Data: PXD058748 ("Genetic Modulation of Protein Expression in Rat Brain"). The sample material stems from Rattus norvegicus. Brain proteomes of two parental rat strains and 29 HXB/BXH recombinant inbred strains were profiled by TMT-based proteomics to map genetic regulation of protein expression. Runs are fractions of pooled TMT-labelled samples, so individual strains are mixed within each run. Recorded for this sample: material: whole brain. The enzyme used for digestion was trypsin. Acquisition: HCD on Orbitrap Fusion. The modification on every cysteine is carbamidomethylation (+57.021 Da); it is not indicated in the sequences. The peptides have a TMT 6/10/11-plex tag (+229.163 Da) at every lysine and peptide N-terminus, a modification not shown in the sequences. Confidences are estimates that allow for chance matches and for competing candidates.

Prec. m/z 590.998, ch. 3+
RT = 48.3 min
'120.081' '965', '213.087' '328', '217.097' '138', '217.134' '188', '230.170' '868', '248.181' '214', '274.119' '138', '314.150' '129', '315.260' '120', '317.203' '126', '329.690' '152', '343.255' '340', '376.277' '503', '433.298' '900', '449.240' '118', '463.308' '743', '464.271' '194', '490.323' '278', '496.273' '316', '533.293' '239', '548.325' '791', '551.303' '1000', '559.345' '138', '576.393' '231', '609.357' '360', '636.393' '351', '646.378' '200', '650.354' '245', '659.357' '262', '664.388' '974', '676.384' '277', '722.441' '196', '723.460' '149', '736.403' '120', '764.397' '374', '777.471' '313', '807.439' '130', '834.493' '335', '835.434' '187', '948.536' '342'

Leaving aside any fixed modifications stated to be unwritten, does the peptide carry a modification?
No, none.

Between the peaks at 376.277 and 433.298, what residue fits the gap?
The distance between the peaks is 57.021, which fits the residue mass of glycine (G), 57.021.

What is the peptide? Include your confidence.
* SFSILGNFQDGK (prob. 99%)

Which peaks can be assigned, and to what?
376.277 is y1; 433.298 is y2; 548.325 is y3; 676.384 is y4; 317.203 is b1; 464.271 is b2; 551.303 is b3; 664.388 is b4; 777.471 is b5; 834.493 is b6; 948.536 is b7; 659.357 is y4-NH3; 329.690 is y4-H2O²⁺; 533.293 is b3-H2O; 646.378 is b4-H2O; 636.393 is a4; 120.081 is F immonium; 230.170 is cleaved tag

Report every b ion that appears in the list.
b1, b2, b3, b4, b5, b6 and b7.

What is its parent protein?
von Willebrand factor (Vwf, F1M957), residues 69 to 80.

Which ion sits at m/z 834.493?
That's b6 at m/z 834.493, in other words the first 6 residues (SFSILG), charge 1+.

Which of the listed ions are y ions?
y1, y2, y3 and y4.